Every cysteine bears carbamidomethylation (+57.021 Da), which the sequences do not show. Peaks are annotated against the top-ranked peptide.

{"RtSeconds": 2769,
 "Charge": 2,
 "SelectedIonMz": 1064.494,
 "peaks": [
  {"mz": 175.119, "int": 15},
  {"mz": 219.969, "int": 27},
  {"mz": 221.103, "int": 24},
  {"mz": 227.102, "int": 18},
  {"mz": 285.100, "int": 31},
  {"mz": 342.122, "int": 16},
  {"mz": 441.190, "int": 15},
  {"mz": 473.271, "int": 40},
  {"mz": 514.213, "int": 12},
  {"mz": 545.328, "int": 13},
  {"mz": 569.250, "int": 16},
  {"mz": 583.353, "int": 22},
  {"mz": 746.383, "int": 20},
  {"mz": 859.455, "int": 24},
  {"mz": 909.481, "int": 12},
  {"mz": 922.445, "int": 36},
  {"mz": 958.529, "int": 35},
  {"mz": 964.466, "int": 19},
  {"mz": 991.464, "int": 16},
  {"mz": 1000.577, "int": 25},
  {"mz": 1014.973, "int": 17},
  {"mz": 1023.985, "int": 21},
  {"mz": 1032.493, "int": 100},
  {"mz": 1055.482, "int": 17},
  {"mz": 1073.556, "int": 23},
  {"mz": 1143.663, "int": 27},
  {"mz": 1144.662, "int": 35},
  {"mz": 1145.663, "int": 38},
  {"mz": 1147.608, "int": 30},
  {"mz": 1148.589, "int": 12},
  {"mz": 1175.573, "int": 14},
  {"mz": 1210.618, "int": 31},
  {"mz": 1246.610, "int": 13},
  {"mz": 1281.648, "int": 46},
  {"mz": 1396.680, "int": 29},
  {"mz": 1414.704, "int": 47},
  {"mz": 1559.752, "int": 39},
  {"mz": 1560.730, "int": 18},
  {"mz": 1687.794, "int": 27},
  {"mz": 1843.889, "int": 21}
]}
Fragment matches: 175.119 (y1 +R), 746.383 (y6), 859.455 (y7 +L), 958.529 (y8 +V), 1073.556 (y9 +D), 1210.618 (y10 +H), 1281.648 (y11 +A), 1396.680 (y12 +D), 1559.752 (y13 +Y), 1687.794 (y14 +Q), 1843.889 (y16 +GV), 922.445 (y16++), 285.100 (b2 +M(+15.99)H), 342.122 (b3 +G), 441.190 (b4 +V), 569.250 (b5 +Q), 221.103 (b2-CH4SO), 1032.493 (parent-CH4SO++), 1055.482 (parent-H2O++)
Sequence: M(+15.99)HGVQYDAHDVLQNESLR (firm)
Modifications: oxidation on M1
Theoretical neutral mass: 2126.9804 Da
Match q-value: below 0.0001
Source protein: Glutaredoxin-related protein 5, mitochondrial (Grx5, Q8SXQ5)
Protein's organism: Drosophila melanogaster
Neutral mass: 2126.973 Da
Order not fixed by the main ion series: M1-H2, Q13-L17

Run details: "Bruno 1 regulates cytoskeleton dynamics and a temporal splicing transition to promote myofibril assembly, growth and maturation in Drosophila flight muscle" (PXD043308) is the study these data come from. Source species: Drosophila melanogaster. The study examines how the CELF family RNA-binding protein Bruno 1 (Bru1) controls myofibril assembly, growth and maturation and a developmental splicing transition in Drosophila indirect flight muscle. Whole-proteome label-free mass spectrometry compared control (w1118) and bru1 mutant (bru1M2) flight muscle at 72 h after puparium formation and in 1-day adults, with 4 biological replicates per genotype, alongside mRNA-Seq. Sample details: material: flight muscle. Proteolysis: trypsin. Spectra from Q Exactive HF, fragmentation method HCD.